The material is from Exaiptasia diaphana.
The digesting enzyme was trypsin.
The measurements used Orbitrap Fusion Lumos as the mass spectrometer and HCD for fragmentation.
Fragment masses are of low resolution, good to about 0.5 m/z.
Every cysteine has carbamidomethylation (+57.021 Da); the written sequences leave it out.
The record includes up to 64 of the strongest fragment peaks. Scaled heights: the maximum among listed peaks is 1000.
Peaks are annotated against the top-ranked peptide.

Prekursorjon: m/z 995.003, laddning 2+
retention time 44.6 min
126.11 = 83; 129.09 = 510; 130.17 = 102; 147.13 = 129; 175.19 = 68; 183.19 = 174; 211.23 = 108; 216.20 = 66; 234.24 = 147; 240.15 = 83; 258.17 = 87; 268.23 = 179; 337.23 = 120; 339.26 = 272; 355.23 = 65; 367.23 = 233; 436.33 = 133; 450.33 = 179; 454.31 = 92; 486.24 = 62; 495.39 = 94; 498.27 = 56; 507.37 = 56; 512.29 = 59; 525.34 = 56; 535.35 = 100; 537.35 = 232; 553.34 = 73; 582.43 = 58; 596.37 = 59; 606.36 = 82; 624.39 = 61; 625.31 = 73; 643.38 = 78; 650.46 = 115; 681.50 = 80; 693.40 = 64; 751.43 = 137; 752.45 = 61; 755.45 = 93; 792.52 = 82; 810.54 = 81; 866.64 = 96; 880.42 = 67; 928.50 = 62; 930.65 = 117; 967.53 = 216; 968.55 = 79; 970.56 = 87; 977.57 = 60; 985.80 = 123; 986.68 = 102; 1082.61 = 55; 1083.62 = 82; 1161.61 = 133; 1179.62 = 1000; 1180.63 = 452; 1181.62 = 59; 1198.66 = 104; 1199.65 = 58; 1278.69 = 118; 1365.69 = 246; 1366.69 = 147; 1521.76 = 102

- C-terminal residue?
  K (lysine).

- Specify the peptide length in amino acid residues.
  Residue count: 19.

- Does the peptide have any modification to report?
  Yes, the peptide is modified: acetylation on the N-terminus.

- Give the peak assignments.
  147.13 y1, 234.24 y2, 537.35 y5, 650.46 y6, 751.43 y7, 880.42 y8, 967.53 y9, 1082.61 y10, 1179.62 y11, 1278.69 y12, 1365.69 y13, 1521.76 y15, 866.64 y17^2+, 930.65 y18^2+, 258.17 b2, 355.23 b3, 525.34 b5, 624.39 b6, 810.54 b8, 454.31 b9^2+, 129.09 y1-H2O, 216.20 y2-H2O, 1161.61 y11-H2O, 240.15 b2-H2O, 337.23 b3-H2O, 507.37 b5-H2O, 606.36 b6-H2O, 693.40 b7-H2O, 792.52 b8-H2O, 596.37 a6, 450.33 y4 or b4-H2O, 968.55 y9 isotope, 1180.63 y11 isotope, 1366.69 y13 isotope

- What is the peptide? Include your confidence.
  [+42.0106]-SKPIGVSVPDSETLSSESK (near certain, 98%)

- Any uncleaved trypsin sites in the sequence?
  No, none.

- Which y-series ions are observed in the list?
  y1, y2, y5, y6, y7, y8, y9, y10, y11, y12, y13, y15, y17 and y18.